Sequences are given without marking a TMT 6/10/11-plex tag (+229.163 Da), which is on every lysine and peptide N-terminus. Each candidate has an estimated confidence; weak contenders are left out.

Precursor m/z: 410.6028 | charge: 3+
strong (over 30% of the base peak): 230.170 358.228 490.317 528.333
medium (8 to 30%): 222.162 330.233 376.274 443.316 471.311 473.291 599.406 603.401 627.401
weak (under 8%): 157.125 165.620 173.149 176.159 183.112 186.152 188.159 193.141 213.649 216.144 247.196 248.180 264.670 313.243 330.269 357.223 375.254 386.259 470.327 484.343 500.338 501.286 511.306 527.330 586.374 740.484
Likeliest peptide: QIGVLNK
Conf.: almost certain
Alternative assignments: none in contention
PTMs: only the fixed ones | Monoisotopic mass: 1228.7909 Da | Mass error: -3.5 ppm | From protein: Trans-1,2-dihydrobenzene-1,2-diol dehydrogenase (Dmel\CG3609, Q9VQB4) | Location: 325-331 | Neutral mass: 1228.787 Da
Matched peaks:
y1 376.27
y2 490.32
y3 603.40
b1 358.23
b2 471.31
b3 528.33
b4 627.40
b5 740.48
y2-NH3 473.29
y3-NH3 586.37
b3-NH3 511.31
a1 330.23
a2 443.32
a3 500.34
a4 599.41
intact tag 230.17

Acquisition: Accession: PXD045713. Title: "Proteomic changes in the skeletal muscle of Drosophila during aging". This one is from Drosophila melanogaster. Experimental condition: run type: fraction series; strain: w1118; material: thorax (skeletal muscle), male; mixed conditions: age 1 week and 8 weeks; fraction: 5. Protein digestion was performed with trypsin. Recorded with HCD fragmentation (instrument: Orbitrap Fusion).